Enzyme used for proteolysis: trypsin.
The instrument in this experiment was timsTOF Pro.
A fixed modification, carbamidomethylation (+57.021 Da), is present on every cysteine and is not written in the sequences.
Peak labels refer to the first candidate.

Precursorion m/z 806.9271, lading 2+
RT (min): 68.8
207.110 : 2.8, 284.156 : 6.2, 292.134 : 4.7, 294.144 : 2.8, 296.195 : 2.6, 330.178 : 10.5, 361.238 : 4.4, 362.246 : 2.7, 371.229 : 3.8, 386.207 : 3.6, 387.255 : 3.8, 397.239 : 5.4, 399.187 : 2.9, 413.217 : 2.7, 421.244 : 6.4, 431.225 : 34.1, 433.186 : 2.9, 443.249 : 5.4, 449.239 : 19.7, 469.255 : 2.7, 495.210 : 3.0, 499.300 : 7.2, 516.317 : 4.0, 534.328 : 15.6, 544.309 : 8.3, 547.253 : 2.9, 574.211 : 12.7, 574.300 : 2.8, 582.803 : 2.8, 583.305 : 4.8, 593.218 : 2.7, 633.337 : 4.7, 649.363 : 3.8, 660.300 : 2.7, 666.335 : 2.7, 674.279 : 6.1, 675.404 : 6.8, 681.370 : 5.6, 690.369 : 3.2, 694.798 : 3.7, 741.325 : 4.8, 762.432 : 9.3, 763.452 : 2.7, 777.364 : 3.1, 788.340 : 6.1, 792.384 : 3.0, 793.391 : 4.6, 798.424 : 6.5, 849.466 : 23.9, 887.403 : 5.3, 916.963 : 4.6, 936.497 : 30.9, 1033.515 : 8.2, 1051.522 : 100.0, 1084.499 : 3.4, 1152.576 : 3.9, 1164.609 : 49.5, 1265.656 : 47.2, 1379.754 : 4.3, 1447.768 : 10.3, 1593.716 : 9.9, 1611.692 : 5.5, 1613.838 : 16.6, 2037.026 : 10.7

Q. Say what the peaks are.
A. {"207.110": "a2", "330.178": "b3-H2O", "421.244": "a4", "431.225": "b4-H2O", "443.249": "internal LTLD", "449.239": "b4", "544.309": "b5-H2O", "574.300": "y11-NH3^2", "582.803": "y11^2", "633.337": "y12^2", "675.404": "y6", "762.432": "y7", "849.466": "y8", "936.497": "y9", "1033.515": "y10-H2O", "1051.522": "y10", "1164.609": "y11", "1265.656": "y12", "1447.768": "y14-H2O"}

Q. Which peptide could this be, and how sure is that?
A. FSLTLDSSSNTVTLK - 99%

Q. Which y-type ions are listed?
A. y6, y7, y8, y9, y10, y11 and y12.

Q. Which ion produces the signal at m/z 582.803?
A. Ion y11^2 is the peak at m/z 582.803: the last 11 residues (LDSSSNTVTLK), charge 2+.